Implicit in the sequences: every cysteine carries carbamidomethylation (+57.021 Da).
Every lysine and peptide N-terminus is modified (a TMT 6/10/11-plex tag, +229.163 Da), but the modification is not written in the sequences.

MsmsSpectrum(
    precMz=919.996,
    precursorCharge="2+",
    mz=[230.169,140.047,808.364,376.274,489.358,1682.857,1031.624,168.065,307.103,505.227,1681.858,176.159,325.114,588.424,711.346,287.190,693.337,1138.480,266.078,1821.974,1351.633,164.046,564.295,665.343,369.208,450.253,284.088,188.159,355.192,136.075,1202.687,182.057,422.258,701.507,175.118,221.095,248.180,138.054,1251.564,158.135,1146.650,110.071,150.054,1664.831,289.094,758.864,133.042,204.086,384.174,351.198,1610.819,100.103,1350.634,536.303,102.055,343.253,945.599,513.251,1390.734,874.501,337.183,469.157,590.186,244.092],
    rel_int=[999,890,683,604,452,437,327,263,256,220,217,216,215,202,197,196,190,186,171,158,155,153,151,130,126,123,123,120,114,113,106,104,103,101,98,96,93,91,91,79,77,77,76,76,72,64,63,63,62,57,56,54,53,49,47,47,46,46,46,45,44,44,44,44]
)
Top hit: GYNEN[+0.9840]SNEIVLK, almost certain
PTMs: deamidation on N5
Monoisotopic mass: 1837.9827 Da
Explained intensity: 46%
Protein: Uncharacterized protein (NEMVEDRAFT_v1g208719, A7S971)
Residues: 337-348
Species: Nematostella vectensis
Order not fixed by the main ion series: S6-E8
Assignments:
- 102.06: E immonium
- 136.08: Y immonium
- 230.17: tag ion
- 287.19: b_1
- 376.27: y_1
- 422.26: a_2
- 450.25: b_2
- 489.36: y_2
- 536.30: a_3
- 564.30: b_3
- 588.42: y_3
- 665.34: a_4
- 693.34: b_4
- 701.51: y_4
- 808.36: b_5
- 1031.62: y_7
- 1138.48: b_8
- 1146.65: y_8
- 1251.56: b_9
- 1350.63: b_10

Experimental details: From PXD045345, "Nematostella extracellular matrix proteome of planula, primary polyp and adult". Taxon: Nematostella vectensis. Recorded for this sample: material: decellularized mesoglea (extracellular matrix). The digestion used trypsin. Acquisition was done on Q Exactive.